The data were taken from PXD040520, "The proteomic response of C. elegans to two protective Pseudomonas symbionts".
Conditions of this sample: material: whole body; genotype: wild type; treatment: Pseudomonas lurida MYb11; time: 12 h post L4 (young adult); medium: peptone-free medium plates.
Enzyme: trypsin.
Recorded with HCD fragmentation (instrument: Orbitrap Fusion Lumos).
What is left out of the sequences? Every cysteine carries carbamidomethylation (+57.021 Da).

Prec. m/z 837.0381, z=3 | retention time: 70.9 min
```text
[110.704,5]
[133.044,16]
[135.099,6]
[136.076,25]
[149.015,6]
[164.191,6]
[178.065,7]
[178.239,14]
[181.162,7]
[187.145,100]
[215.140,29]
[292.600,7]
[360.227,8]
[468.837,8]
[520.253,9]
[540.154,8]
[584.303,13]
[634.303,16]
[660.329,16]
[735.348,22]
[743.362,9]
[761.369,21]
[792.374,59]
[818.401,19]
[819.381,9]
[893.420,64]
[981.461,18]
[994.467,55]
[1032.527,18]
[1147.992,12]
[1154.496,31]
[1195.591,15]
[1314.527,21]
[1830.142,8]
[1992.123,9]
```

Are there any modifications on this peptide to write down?
Modifications to report: none.

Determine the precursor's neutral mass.
Applying (m/z − 1.00728) × 3 yields 2508.092 Da.

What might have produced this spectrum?
TISTDKDITGYCCTTGTNCNVK (high, 99%)

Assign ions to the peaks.
187.15: a2 | 893.42: y8 | 792.37: y7 | 994.47: y9 | 1154.50: y10 | 215.14: b2 | 136.08: immonium Y | 735.35: y6 | 761.37: b7 | 1314.53: y11 | 1032.53: b10 | 634.30: y5 | 133.04: immonium C(cam) | 1195.59: b11 | 1147.99: y20^2 | 743.36: b7-18 | 520.25: y4 | 360.23: y3

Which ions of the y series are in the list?
y3, y4, y5, y6, y7, y8, y9, y10, y11 and y20.

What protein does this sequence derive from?
ET module (gfi-1, Q94246), residues 1929 to 1950; the same sequence is also encoded elsewhere (other genes: 1).

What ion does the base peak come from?
The peak at m/z 187.145 is the ion a2, which here means the first 2 residues (TI), charge 1+, minus CO.

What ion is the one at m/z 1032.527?
m/z 1032.527 is assigned as b10, that is, the first 10 residues (TISTDKDITG), charge 1+.